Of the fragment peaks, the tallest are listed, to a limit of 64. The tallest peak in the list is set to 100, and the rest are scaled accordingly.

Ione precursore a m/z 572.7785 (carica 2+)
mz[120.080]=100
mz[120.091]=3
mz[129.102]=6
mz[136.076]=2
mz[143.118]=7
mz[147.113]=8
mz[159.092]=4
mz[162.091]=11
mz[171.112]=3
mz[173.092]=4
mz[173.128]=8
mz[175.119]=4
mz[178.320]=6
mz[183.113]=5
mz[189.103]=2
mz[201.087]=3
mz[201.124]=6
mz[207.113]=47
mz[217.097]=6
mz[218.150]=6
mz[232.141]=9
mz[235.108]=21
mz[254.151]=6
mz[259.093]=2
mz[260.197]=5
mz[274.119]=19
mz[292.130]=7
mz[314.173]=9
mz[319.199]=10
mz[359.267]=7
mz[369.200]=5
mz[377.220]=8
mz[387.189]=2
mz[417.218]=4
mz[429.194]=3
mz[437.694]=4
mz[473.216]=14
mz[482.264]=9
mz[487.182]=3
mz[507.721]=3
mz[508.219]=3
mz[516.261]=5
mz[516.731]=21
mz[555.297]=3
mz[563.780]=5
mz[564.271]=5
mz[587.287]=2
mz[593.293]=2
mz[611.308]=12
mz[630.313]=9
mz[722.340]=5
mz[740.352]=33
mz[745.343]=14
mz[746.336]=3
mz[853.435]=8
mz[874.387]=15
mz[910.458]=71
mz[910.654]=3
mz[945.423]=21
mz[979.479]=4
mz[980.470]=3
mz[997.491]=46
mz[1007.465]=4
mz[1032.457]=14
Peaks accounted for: 147.11 [y1 +K] | 218.15 [y2 +A] | 319.20 [y3 +T] | 482.26 [y4 +Y] | 611.31 [y5 +E] | 740.35 [y6 +E] | 853.44 [y7 +L] | 910.46 [y8 +G] | 997.49 [y9 +S] | 235.11 [b2 +FS] | 292.13 [b3 +G] | 129.10 [y1-H2O] | 201.12 [y2-NH3] | 593.29 [y5-H2O] | 722.34 [y6-H2O] | 979.48 [y9-H2O] | 980.47 [y9-NH3] | 217.10 [b2-H2O] | 274.12 [b3-H2O] | 207.11 [a2] | 563.78 [precursor-H2O++] | 564.27 [precursor-NH3++] | 143.12 [int. GL-CO] | 171.11 [int. GL] | 173.09 [int. TA] | 259.09 [int. EE] | 387.19 [int. SGLE] | 120.08 [imm. F] | 136.08 [imm. Y]
Sequence: FSGLEEYTAK - 0.99
Elemental formula: C52H77N11O18

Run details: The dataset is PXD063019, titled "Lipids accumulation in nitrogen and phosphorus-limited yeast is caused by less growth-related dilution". Organisms in this study: Yarrowia lipolytica and Rhodotorula toruloides. The sample: strain: IFO0880; material: cells; method: label-free data-dependent acquisition, Orbitrap Fusion Lumos. Digest: trypsin. Fragmentation mode: HCD.